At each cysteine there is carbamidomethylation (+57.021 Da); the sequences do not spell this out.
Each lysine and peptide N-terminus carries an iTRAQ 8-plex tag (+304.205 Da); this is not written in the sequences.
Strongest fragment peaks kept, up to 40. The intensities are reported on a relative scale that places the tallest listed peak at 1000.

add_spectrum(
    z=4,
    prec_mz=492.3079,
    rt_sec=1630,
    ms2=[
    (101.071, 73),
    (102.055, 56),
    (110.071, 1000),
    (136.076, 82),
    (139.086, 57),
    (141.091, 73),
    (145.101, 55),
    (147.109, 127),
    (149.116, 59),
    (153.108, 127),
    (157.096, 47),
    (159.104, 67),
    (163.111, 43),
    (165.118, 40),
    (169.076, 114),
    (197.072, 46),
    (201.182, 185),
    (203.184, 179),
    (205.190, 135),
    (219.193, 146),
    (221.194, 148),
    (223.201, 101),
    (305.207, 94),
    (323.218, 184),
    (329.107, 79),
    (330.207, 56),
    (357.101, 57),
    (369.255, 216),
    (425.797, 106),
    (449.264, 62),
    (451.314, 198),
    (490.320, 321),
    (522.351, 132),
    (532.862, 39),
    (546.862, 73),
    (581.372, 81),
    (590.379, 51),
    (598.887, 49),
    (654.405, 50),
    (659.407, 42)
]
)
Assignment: KIEISQHAK
How sure: almost certain
Modifications: only the fixed ones
Precursor error: -5.8 ppm
Observed mass: 1965.202 Da
Residues whose order the peaks leave open: none
Assigned peaks:
| m/z | ion |
|---|---|
| 101.071 | imm. Q |
| 102.055 | imm. E |
| 110.071 | imm. H |
| 305.207 | tag ion |
| 330.207 | y3++ |
| 369.255 | b1++ |
| 425.797 | b2++ |
| 451.314 | y1 |
| 490.320 | b3++ |
| 522.351 | y2 |
| 546.862 | b4++ |
| 581.372 | b5-H2O++ |
| 590.379 | b5++ |
| 654.405 | b6++ |
| 659.407 | y3 |

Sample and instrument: organism=Capra hircus. The sample: strain: Anhui white goat; material: ovary; itraq mix: prepubertal and pubertal ovaries. Proteolysis was carried out with trypsin. The instrument in this experiment was Q Exactive HF.